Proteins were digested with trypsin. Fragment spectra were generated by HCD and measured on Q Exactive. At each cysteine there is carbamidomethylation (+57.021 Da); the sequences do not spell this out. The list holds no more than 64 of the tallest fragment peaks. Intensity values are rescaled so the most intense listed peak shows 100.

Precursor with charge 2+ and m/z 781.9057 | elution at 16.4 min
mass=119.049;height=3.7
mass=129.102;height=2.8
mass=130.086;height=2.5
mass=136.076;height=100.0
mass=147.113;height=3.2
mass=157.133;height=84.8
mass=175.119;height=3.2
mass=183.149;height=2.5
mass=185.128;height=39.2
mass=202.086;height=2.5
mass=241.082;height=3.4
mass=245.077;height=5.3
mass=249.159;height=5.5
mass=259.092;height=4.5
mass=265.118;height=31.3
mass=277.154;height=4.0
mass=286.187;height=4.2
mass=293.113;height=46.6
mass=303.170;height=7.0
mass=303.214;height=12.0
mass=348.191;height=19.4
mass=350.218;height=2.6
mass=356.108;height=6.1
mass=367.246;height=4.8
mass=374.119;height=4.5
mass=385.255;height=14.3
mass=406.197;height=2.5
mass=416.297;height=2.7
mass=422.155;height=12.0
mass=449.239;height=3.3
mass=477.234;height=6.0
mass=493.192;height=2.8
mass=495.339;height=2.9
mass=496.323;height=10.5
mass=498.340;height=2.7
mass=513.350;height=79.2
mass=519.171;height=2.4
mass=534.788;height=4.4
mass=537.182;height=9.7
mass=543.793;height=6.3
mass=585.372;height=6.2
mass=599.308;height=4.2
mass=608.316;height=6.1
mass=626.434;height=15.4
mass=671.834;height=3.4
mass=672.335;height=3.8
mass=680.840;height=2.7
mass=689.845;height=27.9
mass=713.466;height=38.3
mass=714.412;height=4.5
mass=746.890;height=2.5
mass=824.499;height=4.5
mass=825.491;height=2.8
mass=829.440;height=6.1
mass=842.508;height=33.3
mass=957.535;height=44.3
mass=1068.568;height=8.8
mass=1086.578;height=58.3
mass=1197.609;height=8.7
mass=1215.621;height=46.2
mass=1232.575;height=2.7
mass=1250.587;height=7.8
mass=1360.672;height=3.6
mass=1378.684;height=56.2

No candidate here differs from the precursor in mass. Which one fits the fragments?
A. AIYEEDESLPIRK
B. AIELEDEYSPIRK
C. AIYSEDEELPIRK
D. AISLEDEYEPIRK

Answer: A
The number of matched b and y ions is 17 for A, 7 for B, 11 for C and 7 for D.

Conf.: 99%
Assigned peaks: 147.113 = y1 | 303.214 = y2 | 416.297 = y3 | 513.350 = y4 | 626.434 = y5 | 713.466 = y6 | 842.508 = y7 | 957.535 = y8 | 1086.578 = y9 | 543.793 = y9²⁺ | 1215.621 = y10 | 608.316 = y10²⁺ | 1378.684 = y11 | 689.845 = y11²⁺ | 185.128 = b2 | 348.191 = b3 | 477.234 = b4 | 129.102 = y1-H2O | 130.086 = y1-NH3 | 286.187 = y2-NH3 | 495.339 = y4-H2O | 496.323 = y4-NH3 | 824.499 = y7-H2O | 1068.568 = y9-H2O | 534.788 = y9-H2O²⁺ | 1197.609 = y10-H2O | 599.308 = y10-H2O²⁺ | 1360.672 = y11-H2O | 680.840 = y11-H2O²⁺ | 157.133 = a2 | 449.239 = a4 | 241.082 = EE-H2O internal | 245.077 = ED internal | 249.159 = IY-CO internal | 259.092 = EE internal | 265.118 = YE-CO internal | 277.154 = IY internal | 293.113 = YE internal | 356.108 = EED-H2O internal | 367.246 = PIR internal | 374.119 = EED internal | 406.197 = IYE internal | 422.155 = YEE internal | 537.182 = YEED internal | 136.076 = imm(Y)